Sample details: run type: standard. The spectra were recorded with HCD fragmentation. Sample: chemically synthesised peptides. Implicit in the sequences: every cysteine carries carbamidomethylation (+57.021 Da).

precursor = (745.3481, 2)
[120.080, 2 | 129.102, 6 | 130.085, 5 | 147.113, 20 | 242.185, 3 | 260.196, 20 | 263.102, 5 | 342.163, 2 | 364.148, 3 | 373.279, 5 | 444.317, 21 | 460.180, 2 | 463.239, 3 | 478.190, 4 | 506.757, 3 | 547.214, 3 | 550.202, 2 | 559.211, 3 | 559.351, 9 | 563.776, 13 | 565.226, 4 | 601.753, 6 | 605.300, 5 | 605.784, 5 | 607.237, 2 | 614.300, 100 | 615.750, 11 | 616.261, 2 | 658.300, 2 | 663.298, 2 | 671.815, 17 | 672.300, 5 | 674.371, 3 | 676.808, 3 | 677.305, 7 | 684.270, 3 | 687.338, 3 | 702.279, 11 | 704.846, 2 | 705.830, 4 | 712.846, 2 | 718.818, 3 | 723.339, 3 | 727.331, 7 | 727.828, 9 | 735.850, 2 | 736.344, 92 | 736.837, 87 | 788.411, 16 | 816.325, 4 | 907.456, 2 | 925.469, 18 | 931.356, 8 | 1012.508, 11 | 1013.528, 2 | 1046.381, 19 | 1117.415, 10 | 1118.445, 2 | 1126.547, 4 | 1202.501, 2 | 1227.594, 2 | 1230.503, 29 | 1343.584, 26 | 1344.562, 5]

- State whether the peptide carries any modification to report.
  No modification to report.

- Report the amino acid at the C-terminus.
  Lysine, i.e. K.

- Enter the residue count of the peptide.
  The peptide has 13 residues.

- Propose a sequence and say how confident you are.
  FDTNSHNDDALLK, probability 0.99

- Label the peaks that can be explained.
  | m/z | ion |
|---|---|
| 120.080 | immonium F |
| 129.102 | y1-H2O |
| 130.085 | y1-NH3 |
| 147.113 | y1 |
| 242.185 | y2-H2O |
| 260.196 | y2 |
| 263.102 | b2 |
| 364.148 | b3 |
| 373.279 | y3 |
| 444.317 | y4 |
| 460.180 | b4-H2O |
| 463.239 | y8 2+ |
| 478.190 | b4 |
| 506.757 | y9 2+ |
| 547.214 | b5-H2O |
| 550.202 | b10-H2O 2+ |
| 559.211 | b10 2+ |
| 559.351 | y5 |
| 563.776 | y10 2+ |
| 565.226 | b5 |
| 605.300 | y11-H2O 2+ |
| 605.784 | y11-NH3 2+ |
| 607.237 | b11-NH3 2+ |
| 614.300 | y11 2+ |
| 615.750 | b11 2+ |
| 663.298 | b12-H2O 2+ |
| 671.815 | y12 2+ |
| 672.300 | b12 2+ |
| 674.371 | y6 |
| 684.270 | b6-H2O |
| 702.279 | b6 |
| 736.344 | precursor-H2O 2+ |
| 736.837 | precursor-NH3 2+ |
| 788.411 | y7 |
| 816.325 | b7 |
| 907.456 | y8-H2O |
| 925.469 | y8 |
| 931.356 | b8 |
| 1012.508 | y9 |
| 1046.381 | b9 |
| 1117.415 | b10 |
| 1126.547 | y10 |
| 1202.501 | a11 |
| 1227.594 | y11 |
| 1230.503 | b11 |
| 1343.584 | b12 |

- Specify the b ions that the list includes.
  b2, b3, b4, b5, b6, b7, b8, b9, b10, b11 and b12.

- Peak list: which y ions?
  y1, y2, y3, y4, y5, y6, y7, y8, y9, y10, y11 and y12.